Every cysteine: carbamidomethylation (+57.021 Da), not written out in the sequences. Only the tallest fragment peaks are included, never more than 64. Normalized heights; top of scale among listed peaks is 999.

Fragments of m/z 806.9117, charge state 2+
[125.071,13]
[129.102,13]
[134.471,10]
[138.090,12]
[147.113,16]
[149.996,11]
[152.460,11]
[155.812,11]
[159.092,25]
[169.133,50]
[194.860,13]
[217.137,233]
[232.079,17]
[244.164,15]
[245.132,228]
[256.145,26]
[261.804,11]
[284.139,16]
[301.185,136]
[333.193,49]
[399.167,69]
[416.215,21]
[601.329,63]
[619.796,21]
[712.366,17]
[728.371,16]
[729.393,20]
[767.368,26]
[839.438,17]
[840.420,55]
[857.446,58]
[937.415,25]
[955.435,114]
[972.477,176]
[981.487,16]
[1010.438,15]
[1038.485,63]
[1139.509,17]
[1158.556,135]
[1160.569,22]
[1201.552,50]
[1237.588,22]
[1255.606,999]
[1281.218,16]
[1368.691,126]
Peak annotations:
- 147.113: y1
- 244.164: y2
- 301.185: y3
- 416.215: y4
- 601.329: y6
- 729.393: y7
- 857.446: y8
- 972.477: y9
- 1158.556: y10
- 1255.606: y11
- 1368.691: y12
- 245.132: b2
- 129.102: y1-H2O
- 712.366: y7-NH3
- 840.420: y8-NH3
- 1237.588: y11-H2O
- 619.796: y11-NH3++
- 217.137: a2
- 256.145: internal PW-CO
- 284.139: internal PW
- 399.167: internal PWD
- 159.092: immonium W
Leading candidate: IMLPWDQQGKN(deam)GPK
P(correct): 0.99
Mods: deamidation on N11
Chemical formula: C72H113N19O21S
Calculated mass: 1611.8079 Da
Cleavages seen: 11 of 13
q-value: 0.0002
Measured neutral mass: 1611.809 Da

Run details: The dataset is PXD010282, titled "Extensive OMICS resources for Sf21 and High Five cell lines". The study's record names Spodoptera frugiperda and Trichoplusia ni. Sample conditions: strain: High Five; material: cells; extract: tryptic peptides, high pH reversed-phase prefractionated; method: MaxQuant Andromeda peak list, HCD FTMS. The digest was prepared with trypsin. Fragments with a clear isotope pattern were recalculated as singly charged ions.